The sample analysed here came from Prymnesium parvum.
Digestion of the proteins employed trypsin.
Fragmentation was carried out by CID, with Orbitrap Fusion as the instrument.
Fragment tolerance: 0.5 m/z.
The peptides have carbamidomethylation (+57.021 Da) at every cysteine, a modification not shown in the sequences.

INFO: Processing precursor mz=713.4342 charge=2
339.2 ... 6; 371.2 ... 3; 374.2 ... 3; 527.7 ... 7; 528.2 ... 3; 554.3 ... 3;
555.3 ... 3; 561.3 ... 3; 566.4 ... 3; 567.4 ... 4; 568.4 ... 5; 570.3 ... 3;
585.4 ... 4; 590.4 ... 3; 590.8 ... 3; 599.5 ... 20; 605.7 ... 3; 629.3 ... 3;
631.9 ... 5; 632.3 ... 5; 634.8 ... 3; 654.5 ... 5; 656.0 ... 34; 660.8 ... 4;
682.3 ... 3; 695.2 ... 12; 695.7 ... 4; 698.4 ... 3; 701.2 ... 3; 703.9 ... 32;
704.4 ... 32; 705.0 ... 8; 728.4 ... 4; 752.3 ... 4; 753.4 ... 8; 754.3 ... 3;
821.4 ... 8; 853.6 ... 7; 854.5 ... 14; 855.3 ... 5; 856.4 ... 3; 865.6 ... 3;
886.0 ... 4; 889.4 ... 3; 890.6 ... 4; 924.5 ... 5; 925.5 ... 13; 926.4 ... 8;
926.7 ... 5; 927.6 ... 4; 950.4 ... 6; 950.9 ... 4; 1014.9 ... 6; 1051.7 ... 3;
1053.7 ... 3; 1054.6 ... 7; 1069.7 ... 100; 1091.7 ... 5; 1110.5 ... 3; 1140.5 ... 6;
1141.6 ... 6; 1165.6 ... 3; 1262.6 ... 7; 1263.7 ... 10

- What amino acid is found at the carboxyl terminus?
  K, lysine.

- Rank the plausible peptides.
  DLKPANILLLTSK 99%

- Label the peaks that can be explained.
  561.3 = y5 | 1069.7 = y10 | 599.5 = y11(2+) | 656.0 = y12(2+) | 752.3 = b7 | 865.6 = b8 | 1091.7 = b10 | 1051.7 = y10-18 | 339.2 = b3-18 | 704.4 = parent-18(2+)

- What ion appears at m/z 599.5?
  It is y11(2+) at m/z 599.5: the last 11 residues (KPANILLLTSK), charge 2+.

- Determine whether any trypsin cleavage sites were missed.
  Missed sites: 0.

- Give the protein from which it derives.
  Protein kinase domain-containing protein (AB1Y20_001754, A0AB34KEG3), residues 150 to 162.